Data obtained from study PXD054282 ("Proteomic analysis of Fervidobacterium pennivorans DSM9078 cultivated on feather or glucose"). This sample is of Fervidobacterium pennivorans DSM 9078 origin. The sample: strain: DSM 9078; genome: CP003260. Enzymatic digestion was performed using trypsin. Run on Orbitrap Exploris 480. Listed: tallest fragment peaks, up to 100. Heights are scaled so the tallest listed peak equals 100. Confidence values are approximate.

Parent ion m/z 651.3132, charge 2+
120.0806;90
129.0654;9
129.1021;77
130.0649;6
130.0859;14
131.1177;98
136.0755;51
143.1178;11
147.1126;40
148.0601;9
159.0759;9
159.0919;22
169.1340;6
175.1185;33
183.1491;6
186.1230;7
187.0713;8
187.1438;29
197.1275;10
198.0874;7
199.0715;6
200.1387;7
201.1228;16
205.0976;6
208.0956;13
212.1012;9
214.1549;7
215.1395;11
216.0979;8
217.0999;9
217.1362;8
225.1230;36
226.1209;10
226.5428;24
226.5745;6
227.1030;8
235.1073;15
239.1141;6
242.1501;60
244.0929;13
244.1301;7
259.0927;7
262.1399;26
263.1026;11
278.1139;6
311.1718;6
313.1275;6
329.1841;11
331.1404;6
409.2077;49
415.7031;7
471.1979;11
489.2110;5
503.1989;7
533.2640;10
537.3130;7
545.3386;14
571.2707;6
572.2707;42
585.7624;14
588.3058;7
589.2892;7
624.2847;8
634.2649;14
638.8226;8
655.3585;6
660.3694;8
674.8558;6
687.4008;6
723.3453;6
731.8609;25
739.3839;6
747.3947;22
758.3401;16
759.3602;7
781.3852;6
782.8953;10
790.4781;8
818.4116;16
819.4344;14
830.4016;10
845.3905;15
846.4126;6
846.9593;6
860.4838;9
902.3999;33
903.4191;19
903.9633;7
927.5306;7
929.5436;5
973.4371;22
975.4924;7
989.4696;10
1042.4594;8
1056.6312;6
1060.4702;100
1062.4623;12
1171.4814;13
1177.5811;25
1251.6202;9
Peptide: LQSAGSWYFDK [near certain]
Formula: C61H84N14O18 | Monoisotopic mass: 1300.6088 Da | Bonds covered: 9 of 10 | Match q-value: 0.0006 | From protein: ABC-type sugar transport system, periplasmic component (Ferpe_1216, H9UCR1) | Location: 198-208 | Precursor neutral mass: 1300.612 Da | Peptide ends: one end was not made by the enzyme
Annotation:
1060.4702  y9
120.0806  imm F
129.1021  y1-H2O
242.1501  b2
136.0755  imm Y
409.2077  y3
572.2707  y4
147.1126  y1
225.1230  b2-NH3
902.3999  y7
262.1399  y2
159.0919  imm W
973.4371  y8
758.3401  y5
845.3905  y6
235.1073  int(FD-CO)
585.7624  y10-H2O++
130.0859  y1-NH3
329.1841  b3
263.1026  int(FD)
129.0654  int(AG)
159.0759  int(SA)
1042.4594  y9-H2O
216.0979  int(QS)
214.1549  a2
244.1301  y2-H2O
198.0874  int(QS-H2O)
313.1275  int(GSW-H2O)
331.1404  int(GSW)
311.1718  b3-H2O